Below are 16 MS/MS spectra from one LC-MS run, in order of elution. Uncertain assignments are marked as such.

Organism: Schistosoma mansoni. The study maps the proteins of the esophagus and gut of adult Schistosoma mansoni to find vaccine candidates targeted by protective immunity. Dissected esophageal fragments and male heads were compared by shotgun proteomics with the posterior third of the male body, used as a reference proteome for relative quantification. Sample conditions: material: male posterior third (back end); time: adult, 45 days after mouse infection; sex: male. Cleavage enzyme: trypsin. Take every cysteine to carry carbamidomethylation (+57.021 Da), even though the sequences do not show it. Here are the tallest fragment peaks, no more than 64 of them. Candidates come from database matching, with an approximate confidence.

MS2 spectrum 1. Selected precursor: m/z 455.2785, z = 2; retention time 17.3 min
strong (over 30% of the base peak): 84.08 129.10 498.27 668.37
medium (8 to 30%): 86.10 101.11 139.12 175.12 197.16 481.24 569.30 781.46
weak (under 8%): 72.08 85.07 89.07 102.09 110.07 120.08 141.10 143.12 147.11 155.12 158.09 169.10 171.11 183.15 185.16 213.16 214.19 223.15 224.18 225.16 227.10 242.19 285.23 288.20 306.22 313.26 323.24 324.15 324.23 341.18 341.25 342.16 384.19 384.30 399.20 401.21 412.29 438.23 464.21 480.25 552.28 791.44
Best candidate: KIVAPPER, 99%
Cleavages seen: 6 of 7
Peak annotations:
* 84.08 = imm. K-NH3
* 668.37 = y6
* 498.27 = y4
* 569.30 = y5
* 481.24 = y4-NH3
* 175.12 = y1
* 781.46 = y7
* 86.10 = imm. L/I
* 101.11 = a1
* 224.18 = b2-H2O
* 225.16 = b2-NH3
* 384.19 = y3-NH3
* 214.19 = a2
* 242.19 = b2
* 401.21 = y3
* 185.16 = IV-CO internal
* 72.08 = imm. V
* 323.24 = b3-H2O
* 324.15 = PPE internal
* 213.16 = IV internal
* 169.10 = AP internal
* 313.26 = a3
* 141.10 = AP-CO internal
* 341.25 = b3
* 552.28 = y5-NH3
* 227.10 = PE internal
* 480.25 = y4-H2O
* 158.09 = y1-NH3
* 412.29 = b4
* 143.12 = VA-CO internal
* 171.11 = VA internal
* 324.23 = b3-NH3
* 384.30 = a4

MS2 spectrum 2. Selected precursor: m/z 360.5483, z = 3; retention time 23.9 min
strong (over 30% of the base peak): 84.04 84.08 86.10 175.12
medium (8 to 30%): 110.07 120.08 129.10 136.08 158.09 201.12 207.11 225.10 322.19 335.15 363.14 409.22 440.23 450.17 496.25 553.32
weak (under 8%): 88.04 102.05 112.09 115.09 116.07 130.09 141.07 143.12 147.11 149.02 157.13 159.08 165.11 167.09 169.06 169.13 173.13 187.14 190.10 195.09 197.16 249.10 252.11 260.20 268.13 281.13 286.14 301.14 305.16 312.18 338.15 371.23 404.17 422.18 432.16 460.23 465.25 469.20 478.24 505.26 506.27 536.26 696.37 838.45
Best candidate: KIN[Deamidated]GILQHR, 75%; or another sequence or form, 25%
Peak annotations:
* 86.10 = imm. L/I
* 175.12 = y1
* 84.08 = imm. K-NH3
* 84.04 = imm. Q-NH3
* 110.07 = imm. H
* 158.09 = y1-NH3
* 440.23 = y3
* 553.32 = y4
* 312.18 = y2
* 112.09 = imm. R-NH3
* 838.45 = y7
* 286.14 = IN[Deamidated]G internal

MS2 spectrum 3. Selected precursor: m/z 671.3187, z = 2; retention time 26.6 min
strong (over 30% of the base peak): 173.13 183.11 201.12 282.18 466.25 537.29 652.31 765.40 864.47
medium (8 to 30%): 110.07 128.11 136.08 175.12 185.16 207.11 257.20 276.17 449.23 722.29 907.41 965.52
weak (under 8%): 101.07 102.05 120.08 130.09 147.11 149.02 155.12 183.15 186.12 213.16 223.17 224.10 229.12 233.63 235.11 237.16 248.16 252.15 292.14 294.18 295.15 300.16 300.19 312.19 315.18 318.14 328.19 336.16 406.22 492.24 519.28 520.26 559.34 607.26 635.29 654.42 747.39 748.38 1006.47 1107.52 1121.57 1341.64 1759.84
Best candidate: SFTVGKN[Deamidated]DTDTR, 85%; or another sequence or form, 15%
Cleavages seen: 8 of 11
Peak annotations:
* 175.12 = y1
* 276.17 = y2
* 207.11 = a2
* 722.29 = y6
* 907.41 = y8
* 318.14 = b3-H2O
* 235.11 = b2
* 336.16 = b3
* 607.26 = y5
* 492.24 = b5
* 120.08 = imm. F
* 1006.47 = y9
* 1107.52 = y10

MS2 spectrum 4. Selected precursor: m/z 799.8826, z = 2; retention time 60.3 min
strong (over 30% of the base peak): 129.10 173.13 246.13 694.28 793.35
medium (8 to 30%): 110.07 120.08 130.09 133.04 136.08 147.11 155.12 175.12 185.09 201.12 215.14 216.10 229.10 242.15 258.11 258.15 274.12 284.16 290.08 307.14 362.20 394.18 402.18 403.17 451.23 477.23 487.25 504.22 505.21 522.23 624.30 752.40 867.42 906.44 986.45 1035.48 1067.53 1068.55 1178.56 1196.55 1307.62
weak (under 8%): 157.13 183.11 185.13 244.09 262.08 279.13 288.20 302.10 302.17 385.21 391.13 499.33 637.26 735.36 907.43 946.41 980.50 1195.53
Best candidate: CLQESIDKFDSQK as its M+1 isotope, 99%
Cleavages seen: 10 of 12 | Source protein: Sh3 domain grb2-like protein B1 (Endophilin B1) (G4V6X1)
Peak annotations:
* 246.13 = a2
* 129.10 = y1-H2O
* 147.11 = y1
* 274.12 = b2
* 133.04 = a1
* 624.30 = y5
* 402.18 = b3
* 130.09 = y1-NH3
* 1307.62 = y11-NH3
* 752.40 = y6
* 867.42 = y7
* 362.20 = y3
* 477.23 = y4
* 1067.53 = y9
* 120.08 = imm. F
* 1178.56 = y10-H2O
* 258.15 = y2-NH3
* 980.50 = y8
* 735.36 = y6-NH3

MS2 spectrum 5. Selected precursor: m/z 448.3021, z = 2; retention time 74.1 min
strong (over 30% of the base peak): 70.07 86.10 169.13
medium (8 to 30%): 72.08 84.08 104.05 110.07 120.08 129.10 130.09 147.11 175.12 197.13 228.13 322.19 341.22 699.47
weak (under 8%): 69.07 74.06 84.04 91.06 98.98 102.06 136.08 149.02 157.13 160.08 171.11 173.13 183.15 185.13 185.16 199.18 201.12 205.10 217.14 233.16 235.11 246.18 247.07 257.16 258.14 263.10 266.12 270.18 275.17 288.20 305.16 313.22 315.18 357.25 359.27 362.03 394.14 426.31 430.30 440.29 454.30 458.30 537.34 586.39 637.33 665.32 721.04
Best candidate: PVIGVAIVK, 85%; or another sequence or form, 15%
Cleavages seen: 6 of 8
Peak annotations:
* 86.10 = imm. L/I
* 70.07 = imm. P
* 169.13 = a2
* 72.08 = imm. V
* 197.13 = b2
* 129.10 = y1-H2O
* 341.22 = IGVA internal
* 84.08 = imm. K-NH3
* 147.11 = y1
* 228.13 = GVA internal
* 130.09 = y1-NH3
* 699.47 = y7
* 270.18 = VIG internal
* 246.18 = y2
* 586.39 = y6
* 157.13 = AI-CO internal
* 171.11 = IG internal
* 430.30 = y4
* 185.13 = AI internal
* 359.27 = y3
* 537.34 = b6

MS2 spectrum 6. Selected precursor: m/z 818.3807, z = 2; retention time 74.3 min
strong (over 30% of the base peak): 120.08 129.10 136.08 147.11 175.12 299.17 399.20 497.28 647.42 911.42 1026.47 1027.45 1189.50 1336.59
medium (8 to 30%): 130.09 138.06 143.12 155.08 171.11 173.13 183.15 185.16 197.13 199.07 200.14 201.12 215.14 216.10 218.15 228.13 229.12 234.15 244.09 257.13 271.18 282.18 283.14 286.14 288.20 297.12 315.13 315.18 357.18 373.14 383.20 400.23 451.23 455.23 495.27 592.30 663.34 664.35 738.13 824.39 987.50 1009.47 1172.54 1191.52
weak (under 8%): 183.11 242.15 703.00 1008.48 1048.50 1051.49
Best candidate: VAQFYDSCTSTSLR as its M+1 isotope, 99%
Cleavages seen: 9 of 13 | Source protein: Family M13 non-peptidase homologue (M13 family) (A0A3Q0KBE3)
Peak annotations:
* 175.12 = y1
* 1189.50 = y10
* 911.42 = y8
* 1336.59 = y11
* 136.08 = imm. Y
* 1026.47 = y9
* 120.08 = imm. F
* 299.17 = b3
* 171.11 = b2
* 201.12 = SL internal
* 288.20 = y2
* 664.35 = y6
* 824.39 = y7
* 143.12 = a2
* 173.13 = SL-CO internal
* 271.18 = a3
* 183.11 = SL-H2O internal

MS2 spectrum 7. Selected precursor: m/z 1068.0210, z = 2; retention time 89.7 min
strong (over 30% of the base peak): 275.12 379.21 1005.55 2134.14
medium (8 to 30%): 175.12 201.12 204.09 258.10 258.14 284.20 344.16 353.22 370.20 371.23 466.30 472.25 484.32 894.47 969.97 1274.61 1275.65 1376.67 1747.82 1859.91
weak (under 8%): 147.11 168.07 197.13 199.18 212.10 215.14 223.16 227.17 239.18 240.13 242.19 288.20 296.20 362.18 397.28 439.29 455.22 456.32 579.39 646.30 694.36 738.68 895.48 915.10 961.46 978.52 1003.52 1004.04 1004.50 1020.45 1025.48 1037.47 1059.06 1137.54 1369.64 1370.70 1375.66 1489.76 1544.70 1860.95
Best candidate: HHIEELTHQDSLLSDGFR as its M+1 isotope, 99%
Cleavages seen: 8 of 17 | Source protein: Proteasome subunit beta (G4LYE6)
Peak annotations:
* 379.21 = y3
* 275.12 = b2
* 175.12 = y1
* 370.20 = b3-H2O
* 894.47 = y8
* 1859.91 = y16
* 1274.61 = y11
* 1376.67 = y12 M+1
* 1375.66 = y12
* 1137.54 = y10
* 362.18 = y3-NH3
* 646.30 = b5

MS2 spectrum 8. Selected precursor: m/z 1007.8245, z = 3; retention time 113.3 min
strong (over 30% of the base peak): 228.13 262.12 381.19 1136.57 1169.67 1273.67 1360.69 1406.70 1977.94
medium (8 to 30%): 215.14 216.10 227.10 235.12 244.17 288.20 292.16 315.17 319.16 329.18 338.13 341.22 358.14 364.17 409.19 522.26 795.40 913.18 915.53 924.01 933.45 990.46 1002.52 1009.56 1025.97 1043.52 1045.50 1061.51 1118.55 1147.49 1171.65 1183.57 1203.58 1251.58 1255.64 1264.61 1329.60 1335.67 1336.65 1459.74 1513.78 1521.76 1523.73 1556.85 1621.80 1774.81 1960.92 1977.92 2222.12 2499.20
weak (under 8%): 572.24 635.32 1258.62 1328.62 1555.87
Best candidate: GFGFITYKEPEMVDAAQANRPHEIDGK as its M+1 isotope, 90%
Cleavages seen: 11 of 26 | Source protein: Putative heterogeneous nuclear ribonucleoprotein (A0A3Q0KG14)
Peak annotations:
* 1977.94 = y18
* 381.19 = a4
* 262.12 = b3
* 1406.70 = y13
* 1136.57 = y10
* 522.26 = b9++
* 1521.76 = y14
* 2499.20 = y22
* 1118.55 = y10-H2O
* 1045.50 = y19-NH3++
* 1335.67 = y12
* 409.19 = b4
* 1264.61 = y11
* 795.40 = y7
* 358.14 = PEM internal
* 1043.52 = b9
* 1960.92 = y18-NH3
* 319.16 = y3
* 1251.58 = b11-H2O

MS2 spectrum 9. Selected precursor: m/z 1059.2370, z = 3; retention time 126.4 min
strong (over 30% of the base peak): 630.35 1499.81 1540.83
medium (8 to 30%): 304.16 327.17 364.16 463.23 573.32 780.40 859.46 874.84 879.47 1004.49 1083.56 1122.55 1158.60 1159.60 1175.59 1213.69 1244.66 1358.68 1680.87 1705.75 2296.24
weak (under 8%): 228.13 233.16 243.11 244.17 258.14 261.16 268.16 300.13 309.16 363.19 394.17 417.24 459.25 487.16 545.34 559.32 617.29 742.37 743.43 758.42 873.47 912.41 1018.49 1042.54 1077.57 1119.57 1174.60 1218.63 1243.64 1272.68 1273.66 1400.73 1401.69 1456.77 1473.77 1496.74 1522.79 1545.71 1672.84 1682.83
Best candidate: FGVLPEHVPTVGCLKPGIVAVTENDGNVKK as its M+1 isotope, 90%
Cleavages seen: 10 of 29 | Source protein: F-ATPase delta subunit (C4QJA1)
Peak annotations:
* 1540.83 = y15
* 2296.24 = y22
* 879.47 = b8
* 304.16 = b3
* 780.40 = b7
* 1004.49 = y9
* 463.23 = PEHV internal
* 364.16 = PEH internal
* 545.34 = y5
* 1174.60 = y11
* 1273.66 = y12
* 1077.57 = b10
* 417.24 = b4
* 258.14 = TVG internal
* 268.16 = PGI internal

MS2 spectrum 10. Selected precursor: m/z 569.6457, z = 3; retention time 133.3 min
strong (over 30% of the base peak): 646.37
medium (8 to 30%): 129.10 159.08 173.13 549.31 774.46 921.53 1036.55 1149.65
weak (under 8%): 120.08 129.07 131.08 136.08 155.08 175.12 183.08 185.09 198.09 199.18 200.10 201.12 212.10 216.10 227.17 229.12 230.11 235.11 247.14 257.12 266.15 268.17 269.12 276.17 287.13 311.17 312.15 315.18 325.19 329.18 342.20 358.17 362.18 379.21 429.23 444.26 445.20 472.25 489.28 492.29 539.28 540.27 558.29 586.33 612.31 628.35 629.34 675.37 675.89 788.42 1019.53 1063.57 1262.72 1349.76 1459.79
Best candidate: TGAQSLLDFKPGLGFR, 99%
Cleavages seen: 13 of 15
Peak annotations:
* 646.37 = y6
* 1036.55 = y9
* 921.53 = y8
* 159.08 = b2
* 1149.65 = y10
* 774.46 = y7
* 549.31 = y5
* 173.13 = SL-CO internal
* 201.12 = SL internal
* 120.08 = imm. F
* 629.34 = y6-NH3
* 131.08 = a2
* 276.17 = FK internal
* 230.11 = b3
* 175.12 = y1
* 342.20 = LLD internal
* 200.10 = AQ internal
* 199.18 = LL-CO internal
* 379.21 = y3
* 1459.79 = y13-H2O
* 1262.72 = y11
* 155.08 = PG internal
* 429.23 = SLLD internal
* 216.10 = QS internal
* 675.37 = y12++
* 329.18 = QSL internal
* 198.09 = QS-H2O internal
* 492.29 = y4
* 129.07 = GA internal
* 540.27 = b6-H2O
* 311.17 = QSL-H2O internal
* 229.12 = LD internal
* 1349.76 = y12
* 269.12 = AQS-H2O internal
* 325.19 = PGLG internal
* 287.13 = AQS internal
* 227.17 = LL internal
* 472.25 = PGLGF internal
* 212.10 = b3-H2O
* 1019.53 = y9-NH3
* 257.12 = GAQ internal
* 358.17 = b4
* 362.18 = y3-NH3
* 268.17 = PGL internal
* 315.18 = y6-NH3++
* 445.20 = b5
* 558.29 = b6

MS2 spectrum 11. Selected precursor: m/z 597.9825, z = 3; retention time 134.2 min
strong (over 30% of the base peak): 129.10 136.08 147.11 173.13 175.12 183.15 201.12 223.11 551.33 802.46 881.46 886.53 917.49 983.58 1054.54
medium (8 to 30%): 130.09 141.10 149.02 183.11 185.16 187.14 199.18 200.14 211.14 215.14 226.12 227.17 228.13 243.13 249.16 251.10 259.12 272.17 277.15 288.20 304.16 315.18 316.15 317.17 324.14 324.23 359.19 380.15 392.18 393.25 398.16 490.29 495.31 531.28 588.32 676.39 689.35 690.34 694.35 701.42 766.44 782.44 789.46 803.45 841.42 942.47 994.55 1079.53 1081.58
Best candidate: PQWVNLHDTLVQWR, 99%
Cleavages seen: 6 of 13 | Source protein: Eukaryotic translation initiation factor 3 subunit M (A0A5K4F9L7)
Peak annotations:
* 917.49 = y7
* 1054.54 = y8
* 175.12 = y1
* 802.46 = y6
* 226.12 = b2
* 588.32 = y4

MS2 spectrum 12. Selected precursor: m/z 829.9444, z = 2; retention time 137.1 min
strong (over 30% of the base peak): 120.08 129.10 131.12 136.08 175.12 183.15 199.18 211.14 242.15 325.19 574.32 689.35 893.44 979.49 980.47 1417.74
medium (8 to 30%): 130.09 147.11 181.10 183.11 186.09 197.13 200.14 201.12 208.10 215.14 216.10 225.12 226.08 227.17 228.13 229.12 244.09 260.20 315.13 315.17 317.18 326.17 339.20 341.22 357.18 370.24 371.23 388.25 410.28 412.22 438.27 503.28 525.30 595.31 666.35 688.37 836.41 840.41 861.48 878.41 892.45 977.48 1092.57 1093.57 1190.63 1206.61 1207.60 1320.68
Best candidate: IQPLNISGFN[Deamidated]ADQLK, 98%
Cleavages seen: 13 of 14
Peak annotations:
* 325.19 = PLN internal
* 980.47 = y9
* 1417.74 = y13
* 574.32 = y5
* 242.15 = b2
* 689.35 = y6
* 129.10 = y1-H2O
* 120.08 = imm. F
* 893.44 = y8
* 1207.60 = y11
* 225.12 = b2-NH3
* 147.11 = y1
* 371.23 = y3-NH3
* 1093.57 = y10
* 503.28 = y4
* 388.25 = y3
* 260.20 = y2
* 836.41 = y7
* 130.09 = y1-NH3
* 315.17 = NIS internal
* 438.27 = PLNI internal
* 1320.68 = y12
* 341.22 = LNI internal
* 370.24 = y3-H2O
* 357.18 = DQL internal
* 525.30 = PLNIS internal
* 315.13 = ADQ internal
* 339.20 = b3

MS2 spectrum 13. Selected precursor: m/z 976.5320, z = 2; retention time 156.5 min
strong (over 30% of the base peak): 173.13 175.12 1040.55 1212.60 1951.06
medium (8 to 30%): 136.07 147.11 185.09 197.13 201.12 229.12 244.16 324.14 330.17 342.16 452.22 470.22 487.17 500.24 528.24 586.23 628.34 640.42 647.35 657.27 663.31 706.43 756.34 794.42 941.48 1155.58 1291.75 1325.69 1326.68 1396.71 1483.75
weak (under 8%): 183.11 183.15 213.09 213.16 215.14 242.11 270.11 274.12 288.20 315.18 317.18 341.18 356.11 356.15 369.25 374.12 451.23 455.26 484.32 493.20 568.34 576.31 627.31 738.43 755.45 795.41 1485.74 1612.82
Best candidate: FGHWVEVLIDDRLPVR as its M+1 isotope, 90%
Cleavages seen: 8 of 15
Peak annotations:
* 1951.06 = prec
* 175.12 = y1
* 342.16 = b3
* 640.42 = y5
* 500.24 = a4
* 324.14 = b3-H2O
* 528.24 = b4
* 756.34 = b6
* 755.45 = y6
* 627.31 = b5
* 738.43 = y6-NH3
* 484.32 = y4

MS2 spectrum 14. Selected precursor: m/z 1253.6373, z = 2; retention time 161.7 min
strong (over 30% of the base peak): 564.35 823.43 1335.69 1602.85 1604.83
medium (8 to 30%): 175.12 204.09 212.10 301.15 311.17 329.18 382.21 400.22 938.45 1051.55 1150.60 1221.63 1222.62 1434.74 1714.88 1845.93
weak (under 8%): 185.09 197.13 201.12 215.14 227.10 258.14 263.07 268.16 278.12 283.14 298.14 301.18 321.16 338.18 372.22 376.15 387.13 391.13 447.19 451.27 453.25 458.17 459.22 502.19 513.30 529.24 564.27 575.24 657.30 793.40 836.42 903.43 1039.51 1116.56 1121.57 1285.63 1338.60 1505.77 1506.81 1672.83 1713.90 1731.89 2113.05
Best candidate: ASAVALM[Oxidation]DQPAVNAVIDGSDIIYR as its M+1 isotope, 99%
Cleavages seen: 17 of 23 | Source protein: Dihydrolipoyllysine-residue succinyltransferase component of 2-oxoglutarate dehydrogenase complex, mitochondrial (A0A3Q0KJW2)
Peak annotations:
* 1602.85 = y15
* 823.43 = y7
* 1335.69 = y12
* 564.35 = y4
* 1051.55 = y9
* 938.45 = y8
* 175.12 = y1
* 1845.93 = y17
* 1150.60 = y10
* 212.10 = b3-H2O
* 329.18 = b4
* 1221.63 = y11
* 1434.74 = y13
* 311.17 = b4-H2O
* 382.21 = b5-H2O
* 400.22 = b5
* 263.07 = M[Oxidation]D internal
* 1505.77 = y14
* 391.13 = M[Oxidation]DQ internal
* 1713.90 = y16-NH3
* 451.27 = y3
* 338.18 = y2
* 453.25 = PAVNA internal
* 301.18 = a4
* 372.22 = a5
* 903.43 = b9
* 268.16 = PAV internal
* 258.14 = SAV internal
* 513.30 = b6
* 321.16 = y2-NH3

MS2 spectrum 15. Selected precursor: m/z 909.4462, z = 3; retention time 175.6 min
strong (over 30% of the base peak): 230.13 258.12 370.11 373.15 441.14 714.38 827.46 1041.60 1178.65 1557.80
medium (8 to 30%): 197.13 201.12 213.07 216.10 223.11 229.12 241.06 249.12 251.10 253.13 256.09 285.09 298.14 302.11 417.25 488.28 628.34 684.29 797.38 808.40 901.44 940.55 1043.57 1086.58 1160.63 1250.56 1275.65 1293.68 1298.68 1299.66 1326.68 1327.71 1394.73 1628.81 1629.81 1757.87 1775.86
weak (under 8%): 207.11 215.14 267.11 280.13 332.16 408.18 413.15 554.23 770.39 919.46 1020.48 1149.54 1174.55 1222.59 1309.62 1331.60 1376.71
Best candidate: AWDISYNTFAYTN[Deamidated]HTILPEALER, 98%
Cleavages seen: 14 of 22 | Source protein: Alpha-1,4 glucan phosphorylase (A0A3Q0KNL7)
Peak annotations:
* 1178.65 = y10
* 714.38 = y6
* 373.15 = b3
* 1041.60 = y9
* 827.46 = y7
* 1557.80 = y13
* 258.12 = b2
* 230.13 = a2
* 940.55 = y8
* 1293.68 = y11
* 1394.73 = y12
* 302.11 = WD internal
* 1775.86 = y15
* 201.12 = IS internal
* 488.28 = y4
* 223.11 = SY-CO internal
* 1629.81 = y14 M+1
* 1757.87 = y15-H2O
* 1628.81 = y14
* 251.10 = SY internal
* 298.14 = PEA internal
* 1160.63 = y10-H2O
* 216.10 = NT internal
* 229.12 = DI internal
* 1275.65 = y11-H2O
* 197.13 = TI-H2O internal
* 417.25 = y3
* 249.12 = TF internal
* 215.14 = TI internal
* 770.39 = y13-H2O++
* 280.13 = PEA-H2O internal
* 1376.71 = y12-H2O

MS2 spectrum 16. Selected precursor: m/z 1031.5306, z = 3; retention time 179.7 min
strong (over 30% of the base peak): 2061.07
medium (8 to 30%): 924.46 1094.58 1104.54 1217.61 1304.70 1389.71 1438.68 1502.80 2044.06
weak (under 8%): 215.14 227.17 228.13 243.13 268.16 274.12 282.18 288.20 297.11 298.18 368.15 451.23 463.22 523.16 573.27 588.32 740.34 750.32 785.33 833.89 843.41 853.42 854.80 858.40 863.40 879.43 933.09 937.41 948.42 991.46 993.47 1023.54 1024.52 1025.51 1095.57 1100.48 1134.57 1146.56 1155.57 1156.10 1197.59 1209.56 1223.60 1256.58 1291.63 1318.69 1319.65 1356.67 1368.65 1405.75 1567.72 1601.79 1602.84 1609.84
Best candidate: LLLSNGANPGLTTDDGFTPLAVALQQGHDR as its M+1 isotope, 55%; or LLLSN[Deamidated]GANPGLTTDDGFTPLAVALQQGHDR, 30%; or another sequence or form, 15%
A deamidated peptide is hard to tell from a heavier isotope of the unmodified one.
Peak annotations, assuming the first:
* 1304.70 = y12
* 924.46 = y8
* 1094.58 = y10
* 227.17 = b2
* 853.42 = y7
* 1023.54 = y9
* 740.34 = y6
* 268.16 = PGL internal
* 1405.75 = y13
* 282.18 = PLA internal
* 1146.56 = y22-NH3++
* 1609.84 = y15